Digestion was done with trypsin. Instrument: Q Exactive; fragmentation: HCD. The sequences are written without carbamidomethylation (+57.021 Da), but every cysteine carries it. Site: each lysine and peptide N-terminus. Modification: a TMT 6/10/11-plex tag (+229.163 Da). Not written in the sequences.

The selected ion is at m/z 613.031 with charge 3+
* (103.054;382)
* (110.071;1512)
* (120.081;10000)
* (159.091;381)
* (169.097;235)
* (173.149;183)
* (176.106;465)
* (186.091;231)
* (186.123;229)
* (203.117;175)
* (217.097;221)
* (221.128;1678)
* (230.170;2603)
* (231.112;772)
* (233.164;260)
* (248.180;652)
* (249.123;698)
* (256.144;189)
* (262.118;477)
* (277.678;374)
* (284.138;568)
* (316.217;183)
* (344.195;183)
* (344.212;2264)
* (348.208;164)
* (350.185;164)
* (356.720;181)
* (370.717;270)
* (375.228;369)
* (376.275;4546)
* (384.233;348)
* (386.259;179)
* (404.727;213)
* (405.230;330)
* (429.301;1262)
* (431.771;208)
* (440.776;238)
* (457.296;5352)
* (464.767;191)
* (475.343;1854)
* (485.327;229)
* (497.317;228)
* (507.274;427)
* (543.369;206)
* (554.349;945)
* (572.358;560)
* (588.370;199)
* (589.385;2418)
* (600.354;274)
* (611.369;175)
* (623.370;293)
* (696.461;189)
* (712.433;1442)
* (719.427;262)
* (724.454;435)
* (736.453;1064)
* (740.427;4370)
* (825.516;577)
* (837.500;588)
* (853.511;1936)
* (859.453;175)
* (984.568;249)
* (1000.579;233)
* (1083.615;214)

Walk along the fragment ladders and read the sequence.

From precursor m/z 613.031 and charge 3+, the neutral mass comes to 1836.071 Da.

Take water plus a proton (19.018) as the start and read the y series from the C-terminus:
y1 376.275: +357.257 = K(+229.16)
y2 475.343: +99.068 = V
y3 589.385: +114.042 = N
y4 736.453: +147.068 = F
y5 837.500: +101.047 = T
y6 984.568: +147.068 = F
Gap from the last y ion to MH+: 852.51 = a gap that this step does not resolve

b ladder from the N-terminus, baseline proton = 1.007:
b1 344.212: +343.205 = N with the terminal +229.16
b2 457.296: +113.084 = L/I
b3 554.349: +97.053 = P
b4 740.427: +186.078 = W
b5 853.511: +113.084 = L/I
b6 1000.579: +147.068 = F

Matched to NLPWLFTFNVK, 1836.070 Da calc. The steps do not tell L from I, so the letters chosen there are not shown by the ladders.

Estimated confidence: 0.99
Annotation: {"120.081": "Imm-F", "159.091": "Imm-W", "221.128": "int FT-CO", "230.170": "intact tag", "231.112": "int FT-H2O", "249.123": "int FT", "256.144": "int PW-CO", "262.118": "int FN", "284.138": "int PW", "316.217": "a1", "344.212": "b1", "376.275": "y1", "429.301": "a2", "457.296": "b2", "475.343": "y2", "554.349": "b3", "572.358": "y3-NH3", "589.385": "y3", "712.433": "a4", "719.427": "y4-NH3", "736.453": "y4", "740.427": "b4", "825.516": "a5", "837.500": "y5", "853.511": "b5", "984.568": "y6", "1000.579": "b6", "1083.615": "b7-H2O"}